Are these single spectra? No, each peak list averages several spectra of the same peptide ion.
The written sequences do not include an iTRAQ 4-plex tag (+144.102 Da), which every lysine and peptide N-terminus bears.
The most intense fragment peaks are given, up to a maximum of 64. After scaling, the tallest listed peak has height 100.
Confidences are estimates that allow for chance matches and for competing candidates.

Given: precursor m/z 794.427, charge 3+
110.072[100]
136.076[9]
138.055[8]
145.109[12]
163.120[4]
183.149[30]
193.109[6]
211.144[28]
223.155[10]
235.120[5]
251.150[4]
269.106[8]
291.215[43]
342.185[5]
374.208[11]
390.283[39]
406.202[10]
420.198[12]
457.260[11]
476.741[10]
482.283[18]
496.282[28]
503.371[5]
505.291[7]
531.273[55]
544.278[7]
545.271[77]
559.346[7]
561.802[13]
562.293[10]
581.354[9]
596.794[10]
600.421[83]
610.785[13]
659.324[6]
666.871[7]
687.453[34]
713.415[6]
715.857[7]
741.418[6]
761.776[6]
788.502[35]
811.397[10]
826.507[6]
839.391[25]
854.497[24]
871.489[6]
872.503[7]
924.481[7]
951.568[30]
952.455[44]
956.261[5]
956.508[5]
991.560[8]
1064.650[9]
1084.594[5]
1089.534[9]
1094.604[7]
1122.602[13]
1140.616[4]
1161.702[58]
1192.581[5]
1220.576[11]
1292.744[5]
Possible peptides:
- RSS[Phospho]QGVLHMPLYTSPIVK (uncertain, 50%)
- RS[Phospho]SQGVLHMPLYTSPIVK (uncertain, 50%)
The site of the modification is ambiguous.
Species: Mus musculus
Fragment annotation, taking the likeliest candidate: 291.215 -> y1+, 390.283 -> y2+, 503.371 -> y3+, 600.421 -> y4+, 687.453 -> y5+, 788.502 -> y6+, 951.568 -> y7+, 1064.650 -> y8+, 1161.702 -> y9+, 581.354 -> y9++, 1292.744 -> y10+, 839.391 -> b6+, 420.198 -> b6++, 476.741 -> b7++, 1089.534 -> b8+, 545.271 -> b8++, 1220.576 -> b9+, 610.785 -> b9++, 715.857 -> b11++, 457.260 -> b3-H3PO4+, 741.418 -> b6-H3PO4+, 854.497 -> b7-H3PO4+, 991.560 -> b8-H3PO4+, 496.282 -> b8-H3PO4++, 1122.602 -> b9-H3PO4+, 561.802 -> b9-H3PO4++, 666.871 -> b11-H3PO4++, 811.397 -> a6+, 1192.581 -> a9+, 761.776 -> precursor-H3PO4+++, 183.149 -> PL-CO internal, 211.144 -> PL internal, 223.155 -> LH-CO internal, 251.150 -> LH internal, 269.106 -> HM internal, 342.185 -> MPL internal, 374.208 -> PLY internal, 562.293 -> PLYTS internal, 110.072 -> Imm-H, 136.076 -> Imm-Y, 145.109 -> tag ion

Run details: The sample material stems from Mus musculus. Fragmentation technique: HCD.